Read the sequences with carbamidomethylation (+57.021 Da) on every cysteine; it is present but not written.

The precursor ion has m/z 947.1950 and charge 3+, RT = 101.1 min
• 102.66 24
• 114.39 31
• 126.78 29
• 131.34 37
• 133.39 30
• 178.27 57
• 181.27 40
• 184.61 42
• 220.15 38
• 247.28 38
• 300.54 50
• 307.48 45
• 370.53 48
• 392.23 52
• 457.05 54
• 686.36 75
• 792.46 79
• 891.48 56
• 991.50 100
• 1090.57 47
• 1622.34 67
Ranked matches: {"ISHEVLLPVLSFLTSLVTGFPSGAQAR": "60%"}
Matched peaks: y7 at 686.36, b7 at 792.46, y10 at 991.50, y11 at 1090.57

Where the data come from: The sample analysed here came from Homo sapiens. Sample details: run type: fraction series; material: purified dynactin complex from brain; treatment: BS3 crosslinking; dose: 1.5 mM BS3; time: 2 hours crosslinking at 4 °C; extract: strong cation exchange crosslink enrichment; fraction: SCX fractions 24-27. Digestion was done with trypsin. Which instrument? Orbitrap Fusion Lumos.